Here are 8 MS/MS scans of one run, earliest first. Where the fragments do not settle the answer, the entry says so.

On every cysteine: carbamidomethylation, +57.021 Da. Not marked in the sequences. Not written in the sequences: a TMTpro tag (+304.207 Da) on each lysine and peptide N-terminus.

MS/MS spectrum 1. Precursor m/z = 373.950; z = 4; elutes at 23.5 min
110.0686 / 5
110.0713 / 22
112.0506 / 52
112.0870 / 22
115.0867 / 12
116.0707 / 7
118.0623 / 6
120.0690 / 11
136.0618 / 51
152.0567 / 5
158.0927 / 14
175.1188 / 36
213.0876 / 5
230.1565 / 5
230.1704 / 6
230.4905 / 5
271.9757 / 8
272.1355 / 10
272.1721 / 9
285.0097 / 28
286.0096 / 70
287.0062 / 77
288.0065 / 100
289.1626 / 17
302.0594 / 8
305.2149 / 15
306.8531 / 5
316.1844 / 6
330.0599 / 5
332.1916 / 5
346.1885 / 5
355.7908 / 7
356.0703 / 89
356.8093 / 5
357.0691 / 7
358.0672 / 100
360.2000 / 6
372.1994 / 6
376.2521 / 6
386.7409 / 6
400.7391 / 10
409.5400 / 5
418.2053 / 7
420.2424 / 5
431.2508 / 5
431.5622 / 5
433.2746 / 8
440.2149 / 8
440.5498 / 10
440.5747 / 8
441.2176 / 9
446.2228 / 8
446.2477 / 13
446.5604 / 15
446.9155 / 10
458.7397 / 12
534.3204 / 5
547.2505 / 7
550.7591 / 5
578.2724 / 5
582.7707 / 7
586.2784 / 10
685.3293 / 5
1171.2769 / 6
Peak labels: 175.12 (y1), 289.16 (y2), 418.21 (y3), 547.25 (y4), 376.25 (b1), 230.16 (b3+++), 316.18 (b5+++), 158.09 (y1-NH3), 272.14 (y2-NH3), 550.76 (y8-NH3++), 400.74 (b4-NH3++), 112.09 (imm R-NH3), 305.21 (whole tag)
Plausible peptides:
- ARREEEENR, 90%

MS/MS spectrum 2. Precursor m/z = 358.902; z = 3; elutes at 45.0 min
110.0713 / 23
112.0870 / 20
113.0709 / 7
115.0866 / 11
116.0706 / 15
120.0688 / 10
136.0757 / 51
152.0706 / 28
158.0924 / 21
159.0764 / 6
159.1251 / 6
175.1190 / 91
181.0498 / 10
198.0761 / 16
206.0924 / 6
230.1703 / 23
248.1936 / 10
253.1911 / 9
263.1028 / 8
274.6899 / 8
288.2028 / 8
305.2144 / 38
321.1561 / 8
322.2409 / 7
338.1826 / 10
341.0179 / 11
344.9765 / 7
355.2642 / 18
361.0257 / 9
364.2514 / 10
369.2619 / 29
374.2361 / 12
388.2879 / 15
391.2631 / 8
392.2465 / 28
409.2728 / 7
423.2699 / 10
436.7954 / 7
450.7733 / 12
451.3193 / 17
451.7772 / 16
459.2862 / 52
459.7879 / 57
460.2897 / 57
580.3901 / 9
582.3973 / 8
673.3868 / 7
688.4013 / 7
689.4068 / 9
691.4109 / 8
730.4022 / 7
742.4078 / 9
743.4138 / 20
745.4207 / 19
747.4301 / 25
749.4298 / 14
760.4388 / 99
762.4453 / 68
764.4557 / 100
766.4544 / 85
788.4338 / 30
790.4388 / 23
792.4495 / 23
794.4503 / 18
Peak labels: none made
Plausible peptides: unassigned

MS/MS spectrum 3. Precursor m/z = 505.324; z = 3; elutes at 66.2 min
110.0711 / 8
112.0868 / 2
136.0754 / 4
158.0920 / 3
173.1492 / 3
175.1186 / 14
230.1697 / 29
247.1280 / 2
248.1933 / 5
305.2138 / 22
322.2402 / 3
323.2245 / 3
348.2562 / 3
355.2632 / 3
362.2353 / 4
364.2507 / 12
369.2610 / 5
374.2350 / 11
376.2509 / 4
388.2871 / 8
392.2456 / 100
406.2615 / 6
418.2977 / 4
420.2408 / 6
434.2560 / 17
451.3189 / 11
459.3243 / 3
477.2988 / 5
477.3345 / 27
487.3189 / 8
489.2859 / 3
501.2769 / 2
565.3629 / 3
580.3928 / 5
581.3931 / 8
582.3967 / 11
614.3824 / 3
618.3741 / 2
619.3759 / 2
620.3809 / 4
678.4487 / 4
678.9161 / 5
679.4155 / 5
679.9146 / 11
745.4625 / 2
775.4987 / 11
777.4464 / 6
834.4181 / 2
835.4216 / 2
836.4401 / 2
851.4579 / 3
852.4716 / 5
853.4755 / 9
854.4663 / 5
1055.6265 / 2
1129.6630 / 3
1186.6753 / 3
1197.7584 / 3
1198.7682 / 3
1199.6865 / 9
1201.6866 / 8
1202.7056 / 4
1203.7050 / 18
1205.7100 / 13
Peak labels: none made
Plausible peptides: none found

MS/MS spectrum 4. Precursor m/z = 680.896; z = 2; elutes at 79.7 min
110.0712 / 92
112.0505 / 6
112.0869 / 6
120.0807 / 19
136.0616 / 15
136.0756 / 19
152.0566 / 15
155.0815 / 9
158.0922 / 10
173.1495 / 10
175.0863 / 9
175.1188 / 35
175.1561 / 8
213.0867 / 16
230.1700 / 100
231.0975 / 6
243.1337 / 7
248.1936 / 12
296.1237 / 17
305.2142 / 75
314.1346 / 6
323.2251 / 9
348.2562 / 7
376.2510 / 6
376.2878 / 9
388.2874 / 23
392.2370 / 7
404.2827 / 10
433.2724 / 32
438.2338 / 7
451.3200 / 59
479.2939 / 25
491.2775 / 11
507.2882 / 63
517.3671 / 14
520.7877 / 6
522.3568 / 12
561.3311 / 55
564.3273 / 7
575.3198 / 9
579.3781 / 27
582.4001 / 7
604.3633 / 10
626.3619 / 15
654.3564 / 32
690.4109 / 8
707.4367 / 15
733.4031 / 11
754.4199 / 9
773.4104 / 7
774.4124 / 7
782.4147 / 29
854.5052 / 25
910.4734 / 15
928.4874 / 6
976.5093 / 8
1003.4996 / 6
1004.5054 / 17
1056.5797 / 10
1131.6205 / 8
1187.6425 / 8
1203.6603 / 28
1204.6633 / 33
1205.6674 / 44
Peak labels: none made
Plausible peptides: no reliable match

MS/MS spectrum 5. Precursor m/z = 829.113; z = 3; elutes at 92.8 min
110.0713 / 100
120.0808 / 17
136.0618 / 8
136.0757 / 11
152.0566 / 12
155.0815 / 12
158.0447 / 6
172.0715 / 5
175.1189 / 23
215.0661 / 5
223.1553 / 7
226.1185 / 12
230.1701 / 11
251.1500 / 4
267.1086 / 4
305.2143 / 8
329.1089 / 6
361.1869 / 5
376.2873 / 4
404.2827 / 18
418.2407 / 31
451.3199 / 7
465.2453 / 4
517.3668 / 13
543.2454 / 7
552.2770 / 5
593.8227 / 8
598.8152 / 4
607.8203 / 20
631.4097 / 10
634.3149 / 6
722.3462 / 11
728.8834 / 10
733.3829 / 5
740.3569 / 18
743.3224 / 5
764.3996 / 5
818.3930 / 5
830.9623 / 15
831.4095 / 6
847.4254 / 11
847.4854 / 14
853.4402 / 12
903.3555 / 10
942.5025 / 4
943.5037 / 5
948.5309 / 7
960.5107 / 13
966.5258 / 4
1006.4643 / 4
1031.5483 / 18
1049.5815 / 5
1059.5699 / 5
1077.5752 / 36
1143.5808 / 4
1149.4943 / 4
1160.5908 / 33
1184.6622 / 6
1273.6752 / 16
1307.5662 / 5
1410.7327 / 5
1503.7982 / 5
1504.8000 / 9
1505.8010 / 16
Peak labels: none made
Plausible peptides: unassigned

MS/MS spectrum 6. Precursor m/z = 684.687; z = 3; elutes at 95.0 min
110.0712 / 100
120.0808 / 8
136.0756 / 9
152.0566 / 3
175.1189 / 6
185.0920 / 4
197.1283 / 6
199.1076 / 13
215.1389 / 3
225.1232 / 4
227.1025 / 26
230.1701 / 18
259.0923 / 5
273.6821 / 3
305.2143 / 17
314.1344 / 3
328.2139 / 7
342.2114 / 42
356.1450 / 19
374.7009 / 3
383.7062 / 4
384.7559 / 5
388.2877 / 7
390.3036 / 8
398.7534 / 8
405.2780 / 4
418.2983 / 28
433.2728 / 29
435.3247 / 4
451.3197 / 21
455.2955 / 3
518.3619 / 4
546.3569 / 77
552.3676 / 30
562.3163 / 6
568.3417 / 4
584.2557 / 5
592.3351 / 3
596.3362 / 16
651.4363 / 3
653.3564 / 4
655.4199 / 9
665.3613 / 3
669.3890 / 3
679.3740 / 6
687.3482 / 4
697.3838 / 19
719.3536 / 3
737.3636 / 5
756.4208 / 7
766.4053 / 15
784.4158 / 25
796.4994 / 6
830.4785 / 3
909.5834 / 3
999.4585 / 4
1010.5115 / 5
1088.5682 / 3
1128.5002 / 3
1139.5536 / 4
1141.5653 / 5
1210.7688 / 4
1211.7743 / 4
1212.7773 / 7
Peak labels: 451.32 (y1), 552.37 (y2), 651.44 (y3), 737.36 (b4), 999.46 (b6), 1128.50 (b7), 719.35 (b4-H2O), 120.08 (imm F), 305.21 (whole tag)
Plausible peptides:
- DDTTFDEICVTK, 90%

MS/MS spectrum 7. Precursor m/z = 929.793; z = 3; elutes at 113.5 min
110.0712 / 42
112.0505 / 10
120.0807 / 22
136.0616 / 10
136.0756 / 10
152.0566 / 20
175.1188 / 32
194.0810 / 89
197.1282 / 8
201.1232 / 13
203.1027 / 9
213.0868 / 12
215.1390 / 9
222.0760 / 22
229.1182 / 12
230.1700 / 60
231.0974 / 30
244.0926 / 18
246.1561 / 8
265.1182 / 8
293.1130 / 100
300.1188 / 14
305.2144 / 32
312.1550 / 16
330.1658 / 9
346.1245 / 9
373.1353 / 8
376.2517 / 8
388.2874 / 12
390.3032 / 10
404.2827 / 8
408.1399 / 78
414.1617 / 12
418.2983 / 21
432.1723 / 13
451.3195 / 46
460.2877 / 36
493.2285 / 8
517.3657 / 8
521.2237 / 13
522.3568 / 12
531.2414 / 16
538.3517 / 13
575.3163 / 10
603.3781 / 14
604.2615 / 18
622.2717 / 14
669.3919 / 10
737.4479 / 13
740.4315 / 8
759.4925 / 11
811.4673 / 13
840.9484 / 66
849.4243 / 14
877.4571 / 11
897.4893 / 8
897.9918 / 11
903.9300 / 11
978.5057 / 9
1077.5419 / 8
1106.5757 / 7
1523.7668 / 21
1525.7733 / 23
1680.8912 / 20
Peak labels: none made
Plausible peptides: none found

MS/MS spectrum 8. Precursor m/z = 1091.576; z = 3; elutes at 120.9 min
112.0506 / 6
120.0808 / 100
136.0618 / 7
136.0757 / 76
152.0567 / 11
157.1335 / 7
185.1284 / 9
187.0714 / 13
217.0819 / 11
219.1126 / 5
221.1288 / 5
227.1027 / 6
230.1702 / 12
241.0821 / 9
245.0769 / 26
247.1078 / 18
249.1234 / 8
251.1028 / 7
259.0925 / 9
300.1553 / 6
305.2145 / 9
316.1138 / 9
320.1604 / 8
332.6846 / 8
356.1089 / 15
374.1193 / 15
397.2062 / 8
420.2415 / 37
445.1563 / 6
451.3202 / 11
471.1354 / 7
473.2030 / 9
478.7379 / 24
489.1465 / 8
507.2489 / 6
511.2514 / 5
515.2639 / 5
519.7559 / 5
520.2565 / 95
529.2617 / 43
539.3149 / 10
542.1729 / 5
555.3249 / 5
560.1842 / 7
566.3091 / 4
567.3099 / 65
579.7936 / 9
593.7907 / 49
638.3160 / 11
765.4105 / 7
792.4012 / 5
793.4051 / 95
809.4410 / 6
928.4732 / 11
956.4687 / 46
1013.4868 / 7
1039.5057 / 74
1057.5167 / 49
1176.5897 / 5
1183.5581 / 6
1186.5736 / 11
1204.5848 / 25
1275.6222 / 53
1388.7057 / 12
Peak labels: none made
Plausible peptides: no reliable match

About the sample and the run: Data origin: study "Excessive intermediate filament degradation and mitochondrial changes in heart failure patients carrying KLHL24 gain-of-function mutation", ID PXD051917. The sample under study is from Homo sapiens. Digested with trypsin. MS/MS on Orbitrap Exploris 480, fragmentation by HCD.